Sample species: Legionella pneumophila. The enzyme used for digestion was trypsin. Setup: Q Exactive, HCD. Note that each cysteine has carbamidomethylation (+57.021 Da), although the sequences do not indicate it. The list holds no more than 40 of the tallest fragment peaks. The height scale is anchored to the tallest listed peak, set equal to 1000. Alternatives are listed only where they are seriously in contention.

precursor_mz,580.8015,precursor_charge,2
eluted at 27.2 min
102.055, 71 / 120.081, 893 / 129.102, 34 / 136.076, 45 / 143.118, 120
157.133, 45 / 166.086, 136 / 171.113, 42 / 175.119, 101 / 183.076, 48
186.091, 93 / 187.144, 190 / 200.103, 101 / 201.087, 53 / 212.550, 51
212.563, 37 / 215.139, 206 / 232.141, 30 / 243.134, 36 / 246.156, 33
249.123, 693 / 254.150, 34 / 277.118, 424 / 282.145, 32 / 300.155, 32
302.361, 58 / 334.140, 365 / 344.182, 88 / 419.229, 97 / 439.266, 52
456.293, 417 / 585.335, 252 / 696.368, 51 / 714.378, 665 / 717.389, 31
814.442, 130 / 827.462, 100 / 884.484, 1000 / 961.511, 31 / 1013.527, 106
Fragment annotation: y1 175.12, y2 246.16, y4 456.29, y5 585.34, y6 714.38, y7 827.46, y8 884.48, y9 1013.53, b2 277.12, b3 334.14, y4-NH3 439.27, y6-H2O 696.37, a2 249.12, int(GI-CO) 143.12, int(GI) 171.11, int(IE-CO) 215.14, int(IE) 243.13, int(EGI-H2O) 282.15, int(EGI) 300.16, imm. E 102.06, imm. F 120.08
Peptide matches:
1. FEGIEEPLAR 99%
Mods: none | Formula: C52H81N13O17 | Monoisotopic mass: 1159.5873 Da | Matched intensity: 81% | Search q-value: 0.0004 | Measured neutral mass: 1159.588 Da | Order taken from the database: P7-L8